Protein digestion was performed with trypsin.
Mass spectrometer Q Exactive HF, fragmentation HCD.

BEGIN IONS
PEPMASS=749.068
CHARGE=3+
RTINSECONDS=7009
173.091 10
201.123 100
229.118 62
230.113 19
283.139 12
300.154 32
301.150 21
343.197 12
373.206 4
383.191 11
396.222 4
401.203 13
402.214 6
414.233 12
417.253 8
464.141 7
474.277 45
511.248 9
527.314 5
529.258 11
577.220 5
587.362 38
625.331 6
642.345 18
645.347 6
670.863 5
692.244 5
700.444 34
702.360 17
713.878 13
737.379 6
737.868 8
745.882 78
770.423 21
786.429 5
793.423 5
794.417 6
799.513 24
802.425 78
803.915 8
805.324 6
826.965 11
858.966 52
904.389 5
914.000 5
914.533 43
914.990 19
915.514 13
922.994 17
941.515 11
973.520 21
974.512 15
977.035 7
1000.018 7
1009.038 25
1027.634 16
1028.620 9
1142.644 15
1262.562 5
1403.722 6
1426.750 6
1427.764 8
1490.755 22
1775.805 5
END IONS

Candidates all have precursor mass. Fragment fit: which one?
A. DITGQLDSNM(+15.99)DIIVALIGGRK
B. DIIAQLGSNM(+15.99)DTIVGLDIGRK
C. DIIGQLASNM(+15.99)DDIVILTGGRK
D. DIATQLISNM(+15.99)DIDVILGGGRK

The answer is DIATQLISNM(+15.99)DIDVILGGGRK, option D.

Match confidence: secure, 99%
Matched peaks: [(173.09, "int. AT"), (201.12, "a2"), (229.12, "b2"), (230.11, "int. TQ"), (283.14, "int. ATQ-H2O"), (300.15, "b3"), (301.15, "int. ATQ"), (343.20, "int. TQL"), (373.21, "a4"), (383.19, "b4-H2O"), (401.20, "b4"), (414.23, "int. IATQ"), (417.25, "y4"), (464.14, "int. SNM(+15.99)D"), (474.28, "y5"), (511.25, "b5-H2O"), (529.26, "b5"), (587.36, "y6"), (642.35, "b6"), (645.35, "y12^2+"), (700.44, "y7"), (702.36, "y13^2+"), (737.38, "y14-NH3^2+"), (745.88, "y14^2+"), (770.42, "y15-CH4SO^2+"), (793.42, "y15-H2O^2+"), (799.51, "y8"), (802.43, "y15^2+"), (826.97, "y16-CH4SO^2+"), (858.97, "y16^2+"), (914.00, "y17-H2O^2+"), (914.53, "y9"), (922.99, "y17^2+"), (941.52, "y18-CH4SO^2+"), (973.52, "y18^2+"), (977.04, "y19-CH4SO^2+"), (1009.04, "y19^2+"), (1027.63, "y10"), (1142.64, "y11"), (1403.72, "y13"), (1490.76, "y14")]